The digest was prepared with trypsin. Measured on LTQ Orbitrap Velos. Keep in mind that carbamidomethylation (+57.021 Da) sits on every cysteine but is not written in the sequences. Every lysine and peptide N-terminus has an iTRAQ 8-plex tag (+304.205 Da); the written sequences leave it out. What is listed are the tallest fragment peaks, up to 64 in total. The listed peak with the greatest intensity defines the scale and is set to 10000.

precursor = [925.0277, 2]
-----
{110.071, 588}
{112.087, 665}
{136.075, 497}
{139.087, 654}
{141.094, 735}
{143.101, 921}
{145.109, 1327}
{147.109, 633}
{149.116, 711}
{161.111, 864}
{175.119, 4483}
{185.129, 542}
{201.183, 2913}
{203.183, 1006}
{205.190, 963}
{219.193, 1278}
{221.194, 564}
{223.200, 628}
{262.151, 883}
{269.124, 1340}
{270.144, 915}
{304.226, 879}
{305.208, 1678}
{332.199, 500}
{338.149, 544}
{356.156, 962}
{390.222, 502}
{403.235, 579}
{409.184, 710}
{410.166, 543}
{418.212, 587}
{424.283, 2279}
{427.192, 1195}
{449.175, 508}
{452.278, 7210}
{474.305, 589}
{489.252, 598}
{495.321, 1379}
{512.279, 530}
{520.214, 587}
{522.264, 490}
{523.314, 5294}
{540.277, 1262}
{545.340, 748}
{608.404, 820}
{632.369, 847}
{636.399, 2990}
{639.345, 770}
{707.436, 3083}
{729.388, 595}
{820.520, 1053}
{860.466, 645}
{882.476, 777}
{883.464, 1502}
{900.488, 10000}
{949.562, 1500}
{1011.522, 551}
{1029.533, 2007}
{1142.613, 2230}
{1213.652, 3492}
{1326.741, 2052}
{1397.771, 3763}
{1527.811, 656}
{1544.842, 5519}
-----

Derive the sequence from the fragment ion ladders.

The 2+ precursor ion, m/z 925.0277, has neutral mass 1848.041 Da.

The y ladder begins at 19.018 (water plus a proton) and is read from the C-terminus:
y1 175.119: +156.101 = R
y2 262.151: +87.032 = S
y4 474.305: +212.154 = tentatively L/I + V, order unknown
y5 545.340: +71.035 = A
y6 632.369: +87.029 = S
y(n) 900.488: +268.119 = tentatively H + M, order unknown
y(n) 1029.533: +129.045 = E
y(n) 1142.613: +113.080 = L/I
y(n) 1213.652: +71.039 = A
y(n) 1326.741: +113.089 = L/I
y(n) 1397.771: +71.030 = A
Difference between MH+ and the last y ion: 451.28 = F with the terminal +304.21

b fragments, read from the N-terminus, starting with one proton (1.007):
b1 452.278: +451.271 = F with the terminal +304.21
b2 523.314: +71.036 = A
b3 636.399: +113.085 = L/I
b4 707.436: +71.037 = A
b5 820.520: +113.084 = L/I
b6 949.562: +129.042 = E

That gives FALALE{268.119}SA{212.154}SR; these steps do not settle the rest. Leu and Ile weigh the same, so both are written L.

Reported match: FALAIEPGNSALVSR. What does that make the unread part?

PGN accounts for the 268.119 gap (calc. 268.117).
LV accounts for the 212.154 gap (calc. 212.152).
Peptide mass: 1848.041 Da (calculated).

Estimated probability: 0.99
What each peak is:
900.488,y9
452.278,b1
523.314,b2
175.119,y1
1397.771,y14
1213.652,y12
707.436,b4
636.399,b3
424.283,a1
1142.613,y11
1326.741,y13
1029.533,y10
883.464,y9-NH3
949.562,b6
495.321,a2
269.124,int(PGN)
540.277,int(PGNSAL)
427.192,int(PGNSA)
820.520,b5
356.156,int(PGNS)
262.151,y2
632.369,y6
608.404,a3
882.476,y9-H2O
545.340,y5
112.087,imm R-NH3
729.388,y7-NH3
474.305,y4
1011.522,y10-H2O
185.129,int(AL)